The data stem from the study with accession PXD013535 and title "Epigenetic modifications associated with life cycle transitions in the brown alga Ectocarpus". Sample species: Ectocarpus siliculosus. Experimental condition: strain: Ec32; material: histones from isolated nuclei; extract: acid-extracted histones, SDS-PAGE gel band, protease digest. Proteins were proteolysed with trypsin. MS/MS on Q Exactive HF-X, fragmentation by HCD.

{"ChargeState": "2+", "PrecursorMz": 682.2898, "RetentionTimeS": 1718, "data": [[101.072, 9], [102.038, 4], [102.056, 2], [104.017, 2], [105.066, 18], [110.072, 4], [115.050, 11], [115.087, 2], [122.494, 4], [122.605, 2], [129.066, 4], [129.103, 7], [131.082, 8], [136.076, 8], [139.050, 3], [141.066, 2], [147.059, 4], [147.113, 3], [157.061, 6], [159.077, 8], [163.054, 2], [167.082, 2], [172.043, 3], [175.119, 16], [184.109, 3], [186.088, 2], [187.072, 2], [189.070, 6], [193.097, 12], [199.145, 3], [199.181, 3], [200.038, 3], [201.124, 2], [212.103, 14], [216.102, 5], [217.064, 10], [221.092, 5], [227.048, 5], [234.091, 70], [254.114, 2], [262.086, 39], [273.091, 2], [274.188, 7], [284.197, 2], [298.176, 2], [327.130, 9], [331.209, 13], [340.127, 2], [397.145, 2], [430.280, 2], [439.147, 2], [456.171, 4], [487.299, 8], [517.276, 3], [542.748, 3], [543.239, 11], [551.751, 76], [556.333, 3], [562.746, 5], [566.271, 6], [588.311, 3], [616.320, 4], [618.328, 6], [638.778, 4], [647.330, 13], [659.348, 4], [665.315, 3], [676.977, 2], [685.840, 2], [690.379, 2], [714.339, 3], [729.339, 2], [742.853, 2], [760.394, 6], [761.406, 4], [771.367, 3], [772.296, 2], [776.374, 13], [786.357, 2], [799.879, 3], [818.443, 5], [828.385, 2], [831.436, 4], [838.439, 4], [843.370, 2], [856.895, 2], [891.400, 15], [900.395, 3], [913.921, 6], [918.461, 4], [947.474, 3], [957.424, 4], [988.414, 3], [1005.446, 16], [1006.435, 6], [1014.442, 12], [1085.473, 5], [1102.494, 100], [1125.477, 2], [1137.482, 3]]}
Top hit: SC(pam)PNDEC(cam)GVGVR, 85%
Elemental formula: C52H86N18O21S2; Calculated monoisotopic mass: 1362.5656 Da; Organism: Ectocarpus siliculosus; Neutral mass: 1362.565 Da; Order not fixed by the main ion series: none
Fragment annotation: 102.056 -> imm(E); 175.119 -> y1; 184.109 -> int PN-CO; 212.103 -> int PN; 234.091 -> a2; 262.086 -> b2; 274.188 -> y2; 327.130 -> int PND; 331.209 -> y3; 430.280 -> y4; 456.171 -> int PNDE; 487.299 -> y5; 542.748 -> y10-H2O^2; 543.239 -> y10-NH3^2; 551.751 -> y10^2; 638.778 -> y11^2; 647.330 -> y6; 776.374 -> y7; 891.400 -> y8; 988.414 -> y9-NH3; 1005.446 -> y9; 1085.473 -> y10-NH3; 1102.494 -> y10